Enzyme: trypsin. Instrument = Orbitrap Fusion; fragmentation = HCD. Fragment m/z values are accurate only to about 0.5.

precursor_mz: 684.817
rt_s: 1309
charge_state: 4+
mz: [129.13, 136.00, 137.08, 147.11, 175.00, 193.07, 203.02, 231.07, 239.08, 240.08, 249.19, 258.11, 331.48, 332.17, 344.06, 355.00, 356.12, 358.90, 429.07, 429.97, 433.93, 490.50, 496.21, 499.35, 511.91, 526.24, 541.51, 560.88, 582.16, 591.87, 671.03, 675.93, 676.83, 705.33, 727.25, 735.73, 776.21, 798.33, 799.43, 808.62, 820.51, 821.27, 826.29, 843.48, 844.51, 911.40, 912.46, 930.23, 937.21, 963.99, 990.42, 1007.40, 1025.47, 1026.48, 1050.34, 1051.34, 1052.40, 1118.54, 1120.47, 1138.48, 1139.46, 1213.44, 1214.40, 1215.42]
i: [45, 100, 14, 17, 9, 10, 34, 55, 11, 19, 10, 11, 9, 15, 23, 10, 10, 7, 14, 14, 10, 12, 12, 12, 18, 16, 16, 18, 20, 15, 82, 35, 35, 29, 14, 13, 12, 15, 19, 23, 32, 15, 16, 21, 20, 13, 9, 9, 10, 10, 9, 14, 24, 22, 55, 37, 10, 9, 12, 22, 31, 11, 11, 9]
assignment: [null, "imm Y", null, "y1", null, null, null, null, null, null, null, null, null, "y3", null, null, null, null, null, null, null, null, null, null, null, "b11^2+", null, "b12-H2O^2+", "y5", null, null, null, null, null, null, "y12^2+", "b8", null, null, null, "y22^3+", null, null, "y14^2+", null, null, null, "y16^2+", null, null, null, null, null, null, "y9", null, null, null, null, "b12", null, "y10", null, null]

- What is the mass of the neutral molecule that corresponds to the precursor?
  2735.239 Da, i.e. (m/z − 1.00728) × 4.

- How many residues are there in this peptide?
  The peptide is 25 residues long.

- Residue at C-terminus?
  Lysine, i.e. K.

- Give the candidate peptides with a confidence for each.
  GGYGGRLDTSSSEQKYPQQDSYGQK
Match confidence: secure

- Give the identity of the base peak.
  m/z 136.00 is assigned as imm Y, that is, the immonium ion of tyrosine.

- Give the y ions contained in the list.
  y1, y3, y5, y9, y10, y12, y14, y16 and y22.

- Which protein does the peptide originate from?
  MGC82028 protein (taf15.L, Q66J39), residues 119 to 143 (other genes whose proteins hold it: 1).